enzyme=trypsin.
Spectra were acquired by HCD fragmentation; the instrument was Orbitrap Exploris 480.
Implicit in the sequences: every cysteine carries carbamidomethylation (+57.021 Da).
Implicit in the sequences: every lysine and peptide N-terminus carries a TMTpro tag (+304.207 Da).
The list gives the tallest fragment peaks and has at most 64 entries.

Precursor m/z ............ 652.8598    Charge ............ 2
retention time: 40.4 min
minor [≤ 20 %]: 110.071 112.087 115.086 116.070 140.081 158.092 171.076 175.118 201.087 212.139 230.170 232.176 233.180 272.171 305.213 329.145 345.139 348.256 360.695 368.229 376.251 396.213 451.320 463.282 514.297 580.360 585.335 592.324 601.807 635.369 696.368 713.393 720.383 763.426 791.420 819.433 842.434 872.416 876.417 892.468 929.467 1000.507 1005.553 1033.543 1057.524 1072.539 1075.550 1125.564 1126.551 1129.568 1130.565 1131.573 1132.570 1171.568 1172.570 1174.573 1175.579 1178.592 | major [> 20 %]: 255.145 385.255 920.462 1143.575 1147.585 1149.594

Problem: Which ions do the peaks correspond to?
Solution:
b6 920.462
y2-NH3 255.145
y3 385.255
y2 272.171
y6 713.393
y1 175.118
y8 929.467
b4 720.383
b5 791.420
b1 376.251
b7 1033.543
b3 592.324
a6 892.468
y3-NH3 368.229
intact tag 305.213
b2 463.282
a1 348.256
immonium R-NH3 112.087
y7 842.434
y5 585.335
y1-NH3 158.092
a7 1005.553
int(SEQ) 345.139
int(EQA) 329.145
y6-NH3 696.368
y4 514.297
a5 763.426

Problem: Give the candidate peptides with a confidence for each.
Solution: ASEQAELPR [99%]